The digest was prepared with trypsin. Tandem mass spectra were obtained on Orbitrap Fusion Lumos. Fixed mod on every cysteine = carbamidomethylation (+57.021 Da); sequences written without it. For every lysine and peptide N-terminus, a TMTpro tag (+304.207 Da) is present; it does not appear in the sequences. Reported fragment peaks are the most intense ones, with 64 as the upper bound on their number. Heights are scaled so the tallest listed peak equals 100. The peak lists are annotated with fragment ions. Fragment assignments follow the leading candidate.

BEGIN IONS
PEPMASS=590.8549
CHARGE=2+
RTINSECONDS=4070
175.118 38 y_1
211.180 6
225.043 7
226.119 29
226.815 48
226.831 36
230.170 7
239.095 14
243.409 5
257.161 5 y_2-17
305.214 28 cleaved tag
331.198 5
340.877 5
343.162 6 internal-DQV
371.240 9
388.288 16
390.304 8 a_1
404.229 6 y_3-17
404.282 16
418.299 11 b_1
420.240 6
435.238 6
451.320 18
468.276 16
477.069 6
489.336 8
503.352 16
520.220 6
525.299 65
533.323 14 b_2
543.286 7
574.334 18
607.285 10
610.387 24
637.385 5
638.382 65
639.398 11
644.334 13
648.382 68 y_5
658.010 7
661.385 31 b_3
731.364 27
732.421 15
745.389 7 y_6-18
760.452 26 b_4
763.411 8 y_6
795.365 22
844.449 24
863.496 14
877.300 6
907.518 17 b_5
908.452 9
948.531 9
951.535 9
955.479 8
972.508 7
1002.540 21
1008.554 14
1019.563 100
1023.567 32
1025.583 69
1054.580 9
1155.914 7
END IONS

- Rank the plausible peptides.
  LDQVFVR
Estimated confidence: 0.99

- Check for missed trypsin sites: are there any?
  No missed cleavages.